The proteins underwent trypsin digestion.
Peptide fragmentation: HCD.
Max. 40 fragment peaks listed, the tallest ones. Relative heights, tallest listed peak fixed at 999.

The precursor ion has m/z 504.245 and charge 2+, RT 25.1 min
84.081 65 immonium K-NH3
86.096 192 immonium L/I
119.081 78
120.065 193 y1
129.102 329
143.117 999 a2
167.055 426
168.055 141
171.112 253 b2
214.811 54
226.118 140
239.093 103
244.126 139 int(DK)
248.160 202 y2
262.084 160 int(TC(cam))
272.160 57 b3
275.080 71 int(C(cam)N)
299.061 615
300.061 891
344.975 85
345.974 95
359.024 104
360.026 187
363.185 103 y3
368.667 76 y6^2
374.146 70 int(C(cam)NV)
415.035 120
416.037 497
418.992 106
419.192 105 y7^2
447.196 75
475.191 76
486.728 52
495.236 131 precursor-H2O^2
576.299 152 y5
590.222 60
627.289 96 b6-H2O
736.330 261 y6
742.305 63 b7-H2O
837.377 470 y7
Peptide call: GLTC(cam)NVDKT
Chance of being right: 0.99
Competing matches: none in contention
Monoisotopic mass: 1006.4753 Da
Explained intensity: 48%
Bonds covered: 6 of 8
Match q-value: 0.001
Protein: Colipase (CLPS, A0JNQ7)
Peptide ends: one end was not made by the enzyme
Order not shown by the fragments: G1-L2, N5-V6